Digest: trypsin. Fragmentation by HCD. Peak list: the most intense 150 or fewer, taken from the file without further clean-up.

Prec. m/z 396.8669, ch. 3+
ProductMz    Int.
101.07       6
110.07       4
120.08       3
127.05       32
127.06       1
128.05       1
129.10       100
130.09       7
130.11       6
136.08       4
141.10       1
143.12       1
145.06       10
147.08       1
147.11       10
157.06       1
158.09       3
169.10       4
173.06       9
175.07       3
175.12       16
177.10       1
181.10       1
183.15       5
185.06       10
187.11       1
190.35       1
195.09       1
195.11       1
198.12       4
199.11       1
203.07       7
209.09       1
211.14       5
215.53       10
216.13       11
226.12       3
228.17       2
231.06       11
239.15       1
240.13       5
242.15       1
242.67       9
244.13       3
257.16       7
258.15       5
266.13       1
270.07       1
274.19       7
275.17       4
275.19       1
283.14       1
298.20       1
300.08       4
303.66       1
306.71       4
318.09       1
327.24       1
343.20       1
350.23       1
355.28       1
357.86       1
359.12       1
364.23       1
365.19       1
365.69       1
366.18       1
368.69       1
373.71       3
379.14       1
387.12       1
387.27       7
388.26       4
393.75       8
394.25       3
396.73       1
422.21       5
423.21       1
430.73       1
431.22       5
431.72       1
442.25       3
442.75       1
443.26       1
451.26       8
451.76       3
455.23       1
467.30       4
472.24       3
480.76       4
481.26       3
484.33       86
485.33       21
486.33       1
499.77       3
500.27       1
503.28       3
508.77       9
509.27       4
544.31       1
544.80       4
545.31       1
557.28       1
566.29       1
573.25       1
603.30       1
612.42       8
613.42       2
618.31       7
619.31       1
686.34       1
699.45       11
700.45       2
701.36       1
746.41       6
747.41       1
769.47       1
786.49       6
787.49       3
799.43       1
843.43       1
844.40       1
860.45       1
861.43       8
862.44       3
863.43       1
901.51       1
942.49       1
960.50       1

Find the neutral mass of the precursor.
M = (m/z − 1.00728) × 3 = 1187.579 Da.

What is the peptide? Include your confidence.
- GDDDSSKPIVR (firm)

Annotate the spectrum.
  175.12 y1
  274.19 y2
  387.27 y3
  484.33 y4
  242.67 y4^2
  612.42 y5
  306.71 y5^2
  699.45 y6
  350.23 y6^2
  786.49 y7
  393.75 y7^2
  901.51 y8
  451.26 y8^2
  508.77 y9^2
  566.29 y10^2
  173.06 b2
  158.09 y1-NH3
  257.16 y2-NH3
  467.30 y4-NH3
  298.20 y5-NH3^2
  442.25 y8-H2O^2
  499.77 y9-H2O^2
  557.28 y10-H2O^2
  270.07 b3-H2O
  145.06 a2
  300.08 internal-DDS-H2O
  318.09 internal-DDS
  275.19 y2 isotope
  394.25 y7^2 isotope
  442.75 y8-H2O^2 isotope
  443.26 y8-H2O^2 2nd isotope
  451.76 y8^2 isotope
  485.33 y4 isotope
  486.33 y4 2nd isotope
  500.27 y9-H2O^2 isotope
  509.27 y9^2 isotope
  613.42 y5 isotope
  700.45 y6 isotope
  787.49 y7 isotope
Further peaks fit a co-eluting peptide: VKVNKDDIQK/3 at m/z 396.23, with y1 147.11, b2 228.17, y2 275.17, b3 327.24, y3 388.26, y4 503.28, y5 618.31, y6 746.41, b7 799.43, y7 860.45